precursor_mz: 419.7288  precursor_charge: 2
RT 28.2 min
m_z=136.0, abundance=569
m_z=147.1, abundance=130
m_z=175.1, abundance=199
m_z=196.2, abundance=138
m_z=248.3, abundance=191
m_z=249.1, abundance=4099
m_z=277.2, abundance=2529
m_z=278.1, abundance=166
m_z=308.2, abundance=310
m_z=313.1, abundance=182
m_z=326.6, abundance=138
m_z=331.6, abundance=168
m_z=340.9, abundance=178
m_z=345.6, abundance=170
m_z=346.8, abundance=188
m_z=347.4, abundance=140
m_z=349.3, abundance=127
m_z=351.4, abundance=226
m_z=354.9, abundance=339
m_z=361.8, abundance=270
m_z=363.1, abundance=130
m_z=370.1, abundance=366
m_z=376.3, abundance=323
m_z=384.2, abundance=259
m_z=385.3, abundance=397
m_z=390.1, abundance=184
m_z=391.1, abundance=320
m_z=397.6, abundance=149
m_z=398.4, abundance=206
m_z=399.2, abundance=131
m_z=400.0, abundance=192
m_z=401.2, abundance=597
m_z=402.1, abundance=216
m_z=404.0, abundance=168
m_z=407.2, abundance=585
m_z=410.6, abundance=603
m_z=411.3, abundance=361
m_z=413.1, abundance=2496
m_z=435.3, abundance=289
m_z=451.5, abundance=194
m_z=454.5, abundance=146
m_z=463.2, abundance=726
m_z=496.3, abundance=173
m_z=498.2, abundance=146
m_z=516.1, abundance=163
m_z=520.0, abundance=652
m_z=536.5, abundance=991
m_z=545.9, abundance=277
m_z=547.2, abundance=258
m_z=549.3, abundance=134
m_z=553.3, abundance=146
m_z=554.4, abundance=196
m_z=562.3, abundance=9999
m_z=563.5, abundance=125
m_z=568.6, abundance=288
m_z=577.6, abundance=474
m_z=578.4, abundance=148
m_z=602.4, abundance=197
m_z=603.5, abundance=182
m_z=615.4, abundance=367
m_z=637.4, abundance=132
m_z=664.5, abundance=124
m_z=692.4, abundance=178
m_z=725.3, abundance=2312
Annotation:
| m/z | ion |
|---|---|
| 463.2 | y4 |
| 562.3 | y5 |
| 725.3 | y6 |
| 277.2 | b2 |
| 376.3 | b3 |
| 249.1 | a2 |
| 136.0 | imm(Y) |
| 563.5 | y5 M+1 |
Best hit: IYVNAMK [99%]
Elemental formula: C38H63N9O10S
Mass error: +1.4 ppm
Intensity explained: 56%
Organism: Staphylococcus aureus
Measured neutral mass: 837.443 Da

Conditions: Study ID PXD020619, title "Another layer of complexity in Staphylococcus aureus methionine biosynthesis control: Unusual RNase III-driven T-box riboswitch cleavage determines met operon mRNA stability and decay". Origin (species): Staphylococcus aureus subsp. aureus str. Newman. Conditions of this sample: strain: Newman; material: cells; medium: chemically defined medium without methionine; treatment: methionine addition after methionine deprivation; dose: 10 mM methionine; time: 240 min after methionine addition; method: Orbitrap Elite, label-free. Proteolytic enzyme: trypsin. Spectra were acquired by CID fragmentation. The fragment scans are low resolution (about ±0.5 m/z).